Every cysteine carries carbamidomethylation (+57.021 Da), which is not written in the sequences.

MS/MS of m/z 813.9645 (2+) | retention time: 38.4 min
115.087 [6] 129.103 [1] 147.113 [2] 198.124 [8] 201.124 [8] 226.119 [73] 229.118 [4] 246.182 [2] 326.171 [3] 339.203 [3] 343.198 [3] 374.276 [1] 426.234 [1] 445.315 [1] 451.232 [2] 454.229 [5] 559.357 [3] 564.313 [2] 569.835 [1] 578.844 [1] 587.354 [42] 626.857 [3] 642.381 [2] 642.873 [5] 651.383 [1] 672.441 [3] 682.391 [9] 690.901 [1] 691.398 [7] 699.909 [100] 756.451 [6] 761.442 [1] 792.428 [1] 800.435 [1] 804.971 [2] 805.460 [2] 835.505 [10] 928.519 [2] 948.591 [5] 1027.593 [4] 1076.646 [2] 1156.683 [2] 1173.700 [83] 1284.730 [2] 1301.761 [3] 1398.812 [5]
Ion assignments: 129.103 y1-H2O, 147.113 y1, 198.124 internal-PQ-CO, 201.124 a2, 226.119 internal-PQ, 229.118 b2, 246.182 y2, 326.171 b3, 339.203 internal-LPQ, 374.276 y3, 426.234 a4, 445.315 y4, 451.232 internal-PQPQ, 454.229 b4, 559.357 y5, 564.313 internal-PQPQI, 578.844 y10-NH3²⁺, 587.354 y10²⁺, 642.873 y11-NH3²⁺, 651.383 y11²⁺, 672.441 y6, 691.398 y12-NH3²⁺, 699.909 y12²⁺, 756.451 y13²⁺, 792.428 b7, 835.505 y7, 948.591 y8, 1076.646 y9, 1156.683 y10-NH3, 1173.700 y10, 1284.730 y11-NH3, 1301.761 y11, 1398.812 y12
Suggested sequence: DLPQPQIYLNAKVK - secure
Mods: none | Theoretical neutral mass: 1625.9141 Da | Matched intensity: 91% | Neutral mass: 1625.914 Da | Order taken from the database: none

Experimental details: Sample conditions: run type: standard. Fragmented by HCD. Origin: chemical peptide synthesis.